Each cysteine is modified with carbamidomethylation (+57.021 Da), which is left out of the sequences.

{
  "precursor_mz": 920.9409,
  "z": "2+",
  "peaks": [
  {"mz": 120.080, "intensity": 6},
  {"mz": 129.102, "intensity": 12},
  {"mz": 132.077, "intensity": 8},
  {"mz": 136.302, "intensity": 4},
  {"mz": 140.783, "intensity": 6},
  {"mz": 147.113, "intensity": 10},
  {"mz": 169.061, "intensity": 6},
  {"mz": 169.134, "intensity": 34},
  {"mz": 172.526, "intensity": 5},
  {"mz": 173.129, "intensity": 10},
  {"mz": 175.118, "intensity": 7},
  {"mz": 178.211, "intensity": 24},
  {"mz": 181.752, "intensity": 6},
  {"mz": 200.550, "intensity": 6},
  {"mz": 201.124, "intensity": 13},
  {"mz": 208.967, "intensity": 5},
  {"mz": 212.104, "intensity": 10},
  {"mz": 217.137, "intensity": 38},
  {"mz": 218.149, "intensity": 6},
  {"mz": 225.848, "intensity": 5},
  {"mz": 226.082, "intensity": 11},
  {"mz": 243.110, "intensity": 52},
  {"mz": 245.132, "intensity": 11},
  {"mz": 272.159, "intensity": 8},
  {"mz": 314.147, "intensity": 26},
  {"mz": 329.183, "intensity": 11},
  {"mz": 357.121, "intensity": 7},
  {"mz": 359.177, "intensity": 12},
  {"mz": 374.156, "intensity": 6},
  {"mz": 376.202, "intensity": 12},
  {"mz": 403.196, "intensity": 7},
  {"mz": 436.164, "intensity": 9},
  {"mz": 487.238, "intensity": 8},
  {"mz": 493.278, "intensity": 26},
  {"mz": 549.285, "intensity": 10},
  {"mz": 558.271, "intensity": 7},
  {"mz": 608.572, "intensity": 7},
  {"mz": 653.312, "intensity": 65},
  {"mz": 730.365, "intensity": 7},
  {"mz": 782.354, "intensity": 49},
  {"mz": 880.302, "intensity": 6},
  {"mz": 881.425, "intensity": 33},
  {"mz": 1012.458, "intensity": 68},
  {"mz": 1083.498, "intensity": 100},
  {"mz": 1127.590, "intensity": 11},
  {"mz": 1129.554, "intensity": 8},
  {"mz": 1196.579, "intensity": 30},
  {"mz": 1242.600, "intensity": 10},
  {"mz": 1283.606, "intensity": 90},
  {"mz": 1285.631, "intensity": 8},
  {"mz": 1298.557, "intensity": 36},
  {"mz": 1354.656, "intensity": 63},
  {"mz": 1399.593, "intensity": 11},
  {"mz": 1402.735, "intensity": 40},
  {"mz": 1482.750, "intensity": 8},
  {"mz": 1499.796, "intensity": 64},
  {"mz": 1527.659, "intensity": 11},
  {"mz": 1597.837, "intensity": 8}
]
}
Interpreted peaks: Imm-F = 120.080, y1-H2O = 129.102, y1 = 147.113, y2-NH3 = 201.124, a2 = 217.137, y2 = 218.149, int(NQ) = 243.110, b2 = 245.132, int(ASL) = 272.159, int(NQA) = 314.147, y3-NH3 = 329.183, b3 = 359.177, int(CFQ) = 436.164, b4 = 487.238, y4 = 493.278, b5 = 558.271, y5 = 653.312, y6 = 782.354, y7 = 881.425, y8 = 1012.458, y9 = 1083.498, y10 = 1196.579, y11 = 1283.606, y12 = 1354.656
Suggested sequence: LMNQASLAMVECFQAK
Estimated confidence: very strong
Mods: only the fixed ones
Elemental formula: C78H129N21O24S3
Intensity explained: 64%
Cleavages seen: 13 of 15
Species: Trichoplusia ni
Measured neutral mass: 1839.867 Da
Residues the ladder does not order: L1-M2, F13-Q14

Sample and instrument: Species in the dataset: Spodoptera frugiperda and Trichoplusia ni. Sample conditions: strain: High Five; material: cells; extract: tryptic peptides, high pH reversed-phase prefractionated; method: MaxQuant Andromeda peak list, HCD FTMS. The digesting enzyme was trypsin. Note that fragments of known charge are reported as if singly charged.